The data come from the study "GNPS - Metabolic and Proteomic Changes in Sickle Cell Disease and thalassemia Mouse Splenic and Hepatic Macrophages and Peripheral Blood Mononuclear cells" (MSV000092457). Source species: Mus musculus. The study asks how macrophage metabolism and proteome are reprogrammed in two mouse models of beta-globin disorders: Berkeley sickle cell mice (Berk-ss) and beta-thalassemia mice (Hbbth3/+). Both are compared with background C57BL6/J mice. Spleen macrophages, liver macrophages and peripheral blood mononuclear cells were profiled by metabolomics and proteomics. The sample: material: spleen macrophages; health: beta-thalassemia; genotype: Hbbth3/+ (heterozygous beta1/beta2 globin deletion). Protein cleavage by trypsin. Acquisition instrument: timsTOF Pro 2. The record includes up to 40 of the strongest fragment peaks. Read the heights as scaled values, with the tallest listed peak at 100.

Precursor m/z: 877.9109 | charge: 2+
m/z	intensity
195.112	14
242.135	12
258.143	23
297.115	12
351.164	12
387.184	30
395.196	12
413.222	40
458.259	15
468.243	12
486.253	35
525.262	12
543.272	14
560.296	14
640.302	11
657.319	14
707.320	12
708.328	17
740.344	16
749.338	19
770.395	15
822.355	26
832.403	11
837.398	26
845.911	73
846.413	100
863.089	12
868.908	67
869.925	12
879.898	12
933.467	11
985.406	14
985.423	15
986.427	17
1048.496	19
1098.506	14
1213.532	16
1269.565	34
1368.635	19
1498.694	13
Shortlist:
1. EKEVGNLYDM(+15.99)FHTR (almost certain)
Mods: oxidation on M10 | Molecular formula: C76H115N21O25S | Theoretical neutral mass: 1753.8094 Da | Bonds covered: 11 of 13 | Protein match: Deoxynucleoside triphosphate triphosphohydrolase SAMHD1 (Samhd1, Q60710) | Organism: Mus musculus | Neutral mass: 1753.807 Da
Peak assignments:
195.112	14	n/a
242.135	12	n/a
258.143	23	b_2
297.115	12	n/a
351.164	12	n/a
387.184	30	b_3
395.196	12	n/a
413.222	40	y_3
458.259	15	a_4
468.243	12	b_4-H2O
486.253	35	b_4
525.262	12	b_5-H2O
543.272	14	b_5
560.296	14	y_4
640.302	11	b_6-NH3
657.319	14	b_6
707.320	12	y_5
708.328	17	n/a
740.344	16	b_12 2+
749.338	19	y_12 2+
770.395	15	b_7
822.355	26	y_6
832.403	11	n/a
837.398	26	n/a
845.911	73	p-CH4SO 2+
846.413	100	p-CH4SO 2+ isotope
863.089	12	n/a
868.908	67	p-H2O 2+
869.925	12	n/a
879.898	12	n/a
933.467	11	b_8
985.406	14	n/a
985.423	15	y_7
986.427	17	y_7 isotope
1048.496	19	b_9
1098.506	14	y_8
1213.532	16	n/a
1269.565	34	y_10
1368.635	19	y_11
1498.694	13	n/a